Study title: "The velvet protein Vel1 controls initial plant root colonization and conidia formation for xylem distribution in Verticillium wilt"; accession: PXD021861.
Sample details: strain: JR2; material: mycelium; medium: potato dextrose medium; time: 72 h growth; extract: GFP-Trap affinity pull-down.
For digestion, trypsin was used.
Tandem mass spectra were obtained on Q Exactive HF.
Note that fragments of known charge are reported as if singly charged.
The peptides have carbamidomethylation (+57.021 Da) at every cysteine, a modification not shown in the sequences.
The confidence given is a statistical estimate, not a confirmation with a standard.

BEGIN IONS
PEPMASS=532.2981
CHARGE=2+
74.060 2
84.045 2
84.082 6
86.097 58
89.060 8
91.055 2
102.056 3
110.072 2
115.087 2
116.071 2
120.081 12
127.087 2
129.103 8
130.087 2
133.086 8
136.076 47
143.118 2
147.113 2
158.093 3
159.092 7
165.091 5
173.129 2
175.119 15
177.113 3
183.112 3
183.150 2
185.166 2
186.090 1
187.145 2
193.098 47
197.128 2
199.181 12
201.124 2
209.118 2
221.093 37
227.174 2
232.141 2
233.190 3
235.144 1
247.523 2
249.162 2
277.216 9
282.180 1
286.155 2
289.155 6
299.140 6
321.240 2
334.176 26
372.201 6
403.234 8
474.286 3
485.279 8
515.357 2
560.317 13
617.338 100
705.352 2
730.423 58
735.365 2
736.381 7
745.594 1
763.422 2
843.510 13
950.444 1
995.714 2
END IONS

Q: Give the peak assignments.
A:
- T immonium, 74.060
- L/I immonium, 86.097
- Y immonium, 136.076
- y1-NH3, 158.093
- y1, 175.119
- a2, 193.098
- int(LL-CO), 199.181
- b2, 221.093
- int(LL), 227.174
- b3, 334.176
- y4-H2O, 485.279
- y5, 560.317
- y6, 617.338
- y7, 730.423
- y8, 843.510

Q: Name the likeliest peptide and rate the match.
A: GYLLGGNLTR
Confidence: near certain
Lower-ranked matches: none in contention

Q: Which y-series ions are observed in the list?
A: y1, y5, y6, y7 and y8.

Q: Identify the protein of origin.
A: Importin N-terminal domain-containing protein (BJF96_g8420, A0AA44WC47), residues 503 to 512 (shared; other genes: 1).

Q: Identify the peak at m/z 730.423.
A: Peak at m/z 730.423, assigned y7: the last 7 residues (LGGNLTR), charge 1+.